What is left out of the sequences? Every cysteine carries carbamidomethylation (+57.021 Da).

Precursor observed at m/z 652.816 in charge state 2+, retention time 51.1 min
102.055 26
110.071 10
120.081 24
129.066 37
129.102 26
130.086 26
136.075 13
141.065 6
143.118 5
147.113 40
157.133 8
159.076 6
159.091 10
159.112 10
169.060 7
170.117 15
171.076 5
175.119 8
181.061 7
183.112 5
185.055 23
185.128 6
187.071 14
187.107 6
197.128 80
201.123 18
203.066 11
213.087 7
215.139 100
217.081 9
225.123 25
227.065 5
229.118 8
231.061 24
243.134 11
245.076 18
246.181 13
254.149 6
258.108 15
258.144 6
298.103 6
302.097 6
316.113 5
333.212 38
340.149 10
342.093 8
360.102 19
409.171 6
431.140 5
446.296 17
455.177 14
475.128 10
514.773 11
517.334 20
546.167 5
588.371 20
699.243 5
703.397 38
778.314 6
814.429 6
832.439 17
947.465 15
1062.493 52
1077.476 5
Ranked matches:
* EIDDEDAALSVK - confident, 99%
Mods: none; Calculated monoisotopic mass: 1303.6143 Da; Precursor neutral mass: 1303.617 Da; Residues whose order the peaks leave open: E1-I2
Matched peaks: 102.055 -> a1, 129.102 -> y1-H2O, 130.086 -> y1-NH3, 147.113 -> y1, 157.133 -> internal AL-CO, 159.076 -> internal DA-CO, 159.112 -> internal SV-CO, 183.112 -> internal LS-H2O, 185.128 -> internal AL, 187.071 -> internal DA, 187.107 -> internal SV, 201.123 -> internal LS, 203.066 -> internal DD-CO, 215.139 -> a2, 217.081 -> internal DE-CO, 225.123 -> b2-H2O, 227.065 -> internal DE-H2O, 229.118 -> internal ID, 231.061 -> internal DD, 243.134 -> b2, 245.076 -> internal DE, 246.181 -> y2, 258.108 -> internal DAA, 298.103 -> internal EDA-H2O, 316.113 -> internal EDA, 333.212 -> y3, 340.149 -> b3-H2O, 342.093 -> internal DDE-H2O, 360.102 -> internal DDE, 431.140 -> internal DEDA, 446.296 -> y4, 455.177 -> b4-H2O, 475.128 -> internal DDED, 517.334 -> y5, 588.371 -> y6, 699.243 -> b6-H2O, 703.397 -> y7, 814.429 -> y8-H2O, 832.439 -> y8, 947.465 -> y9, 1062.493 -> y10

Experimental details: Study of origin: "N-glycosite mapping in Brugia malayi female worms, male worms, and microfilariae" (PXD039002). The sample was taken from Brugia malayi. Protease: trypsin. Setup: Q Exactive, HCD.